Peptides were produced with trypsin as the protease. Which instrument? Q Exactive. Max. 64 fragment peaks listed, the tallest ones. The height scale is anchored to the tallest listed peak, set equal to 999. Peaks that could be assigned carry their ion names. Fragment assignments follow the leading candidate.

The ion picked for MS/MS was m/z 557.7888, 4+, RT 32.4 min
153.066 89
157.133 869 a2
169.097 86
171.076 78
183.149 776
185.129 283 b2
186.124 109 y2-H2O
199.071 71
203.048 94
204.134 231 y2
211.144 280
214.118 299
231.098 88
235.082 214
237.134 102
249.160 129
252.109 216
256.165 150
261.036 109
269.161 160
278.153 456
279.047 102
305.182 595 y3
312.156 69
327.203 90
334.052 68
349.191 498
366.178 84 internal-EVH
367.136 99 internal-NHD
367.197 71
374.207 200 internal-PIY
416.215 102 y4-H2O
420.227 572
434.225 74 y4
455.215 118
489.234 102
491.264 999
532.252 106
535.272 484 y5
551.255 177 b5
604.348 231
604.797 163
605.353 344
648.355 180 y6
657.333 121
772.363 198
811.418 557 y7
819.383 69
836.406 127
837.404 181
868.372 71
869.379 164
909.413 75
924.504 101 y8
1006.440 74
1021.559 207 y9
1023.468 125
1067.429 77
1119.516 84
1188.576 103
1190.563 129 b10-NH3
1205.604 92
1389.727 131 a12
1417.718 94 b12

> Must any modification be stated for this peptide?
The answer is no.

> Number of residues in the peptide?
A total of 19 residues.

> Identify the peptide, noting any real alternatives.
* AINHDKYEVHPIYITETGK (prob. 99%)

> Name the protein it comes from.
D-alanine--D-alanine ligase (ddl, A0A0B6ABZ2), residues 29 to 47.